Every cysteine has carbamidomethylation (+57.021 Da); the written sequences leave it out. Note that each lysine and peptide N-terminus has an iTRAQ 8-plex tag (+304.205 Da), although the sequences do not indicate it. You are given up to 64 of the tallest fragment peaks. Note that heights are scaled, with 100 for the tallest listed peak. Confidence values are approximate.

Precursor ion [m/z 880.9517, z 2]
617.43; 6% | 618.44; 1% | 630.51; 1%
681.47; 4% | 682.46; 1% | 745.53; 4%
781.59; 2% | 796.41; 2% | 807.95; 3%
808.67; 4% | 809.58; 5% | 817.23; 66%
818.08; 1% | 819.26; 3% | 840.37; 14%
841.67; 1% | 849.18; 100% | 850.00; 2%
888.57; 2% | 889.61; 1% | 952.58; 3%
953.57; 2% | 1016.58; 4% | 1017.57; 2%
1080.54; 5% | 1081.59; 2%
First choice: M(ox)LEDRDLFVM(ox)R - highly likely, 90%
PTMs: oxidation on M1 and oxidation on M10
Monoisotopic mass: 1759.8904 Da
Precursor mass error: -0.9 ppm
Explained intensity: 9%
Backbone bonds with an ion: 2 of 10
Protein match: Eukaryotic translation initiation factor 3 subunit A (Eif3a, Q1JU68)
Measured neutral mass: 1759.889 Da
Interpreted peaks:
681.47,y5
682.46,y5 M+1
809.58,b4
952.58,y7
953.57,y7 M+1
1080.54,b6
1081.59,b6 M+1

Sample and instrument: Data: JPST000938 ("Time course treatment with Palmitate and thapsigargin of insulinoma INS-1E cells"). Origin (species): Rattus rattus. Conditions of this sample: material: INS-1E insulinoma cells; strain: INS-1E. Digestion: trypsin. Mass spectrometer LTQ Orbitrap Velos, fragmentation CID. Fragments were measured at unit resolution, so match them within 0.5 m/z.